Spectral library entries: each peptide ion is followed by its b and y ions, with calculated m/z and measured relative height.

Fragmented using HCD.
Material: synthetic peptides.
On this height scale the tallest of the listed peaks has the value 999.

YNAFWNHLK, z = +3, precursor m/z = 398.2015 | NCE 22
147.113;160 <y_1>
256.153;60 <y_4(2+)>
260.197;110 <y_2>
278.114;340 <b_2>
349.151;80 <b_3>
349.193;230 <y_5(2+)>
397.256;100 <y_3>
422.727;490 <y_6(2+)>
458.245;999 <y_7(2+)>
511.299;270 <y_4>
515.267;729 <y_8(2+)>
697.378;629 <y_5>
844.446;290 <y_6>
915.484;20 <y_7>

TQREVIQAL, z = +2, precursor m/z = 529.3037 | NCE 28
132.102;350 <y_1>
203.139;519 <y_2>
230.114;30 <b_2>
307.666;80 <b_5(2+)>
331.198;110 <y_3>
364.208;110 <b_6(2+)>
386.215;30 <b_3>
428.238;310 <b_7(2+)>
444.282;30 <y_4>
463.756;180 <b_8(2+)>
515.257;60 <b_4>
614.326;509 <b_5>
727.410;969 <b_6>
828.494;90 <y_7>
855.468;999 <b_7>
926.505;320 <b_8>

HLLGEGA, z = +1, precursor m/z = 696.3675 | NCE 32
147.076;20 <y_2>
251.150;999 <b_2>
276.119;30 <y_3>
333.140;40 <y_4>
364.234;250 <b_3>
421.256;80 <b_4>
446.225;130 <y_5>
550.298;210 <b_5>
559.309;40 <y_6>
607.320;50 <b_6>

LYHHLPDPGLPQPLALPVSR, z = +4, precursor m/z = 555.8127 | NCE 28
175.119;30 <y_1>
229.640;190 <y_4(2+)>
262.151;20 <y_2>
286.182;40 <y_5(2+)>
361.219;40 <y_3>
414.214;50 <b_3>
426.769;310 <y_8(2+)>
438.722;100 <b_7(2+)>
456.907;100 <b_12(3+)>
458.272;989 <y_4>
489.258;50 <b_13(3+)>
515.759;360 <b_9(2+)>
526.952;20 <b_14(3+)>
539.324;20 <y_10(2+)>
551.273;40 <b_4>
571.356;280 <y_5>
572.301;999 <b_10(2+)>
620.827;180 <b_11(2+)>
642.393;969 <y_6>
664.357;180 <b_5>
672.904;30 <y_13(2+)>
684.857;909 <b_12(2+)>
733.383;40 <b_13(2+)>
755.477;160 <y_7>
789.925;60 <b_14(2+)>
825.444;130 <b_15(2+)>
852.530;689 <y_8>
876.436;190 <b_7>
1030.510;100 <b_9>
1143.595;350 <b_10>

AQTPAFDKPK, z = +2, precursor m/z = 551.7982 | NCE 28
200.103;729 <b_2>
244.166;80 <y_2>
301.151;410 <b_3>
372.261;100 <y_3>
401.727;260 <y_7(2+)>
452.250;380 <y_8(2+)>
487.287;40 <y_4>
516.280;30 <y_9(2+)>
634.356;70 <y_5>
705.393;80 <y_6>
802.446;999 <y_7>
903.493;450 <y_8>

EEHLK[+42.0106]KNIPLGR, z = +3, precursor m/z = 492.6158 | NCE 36
175.119;90 <y_1>
221.642;120 <y_4(2+)>
232.140;70 <y_2>
345.224;130 <y_3>
396.151;120 <b_3>
442.277;999 <y_4>
484.306;20 <y_8(2+)>
509.235;80 <b_4>
555.361;120 <y_5>
609.378;30 <y_10(2+)>
669.404;60 <y_6>
679.341;70 <b_5>
797.499;20 <y_7>
967.605;20 <y_8>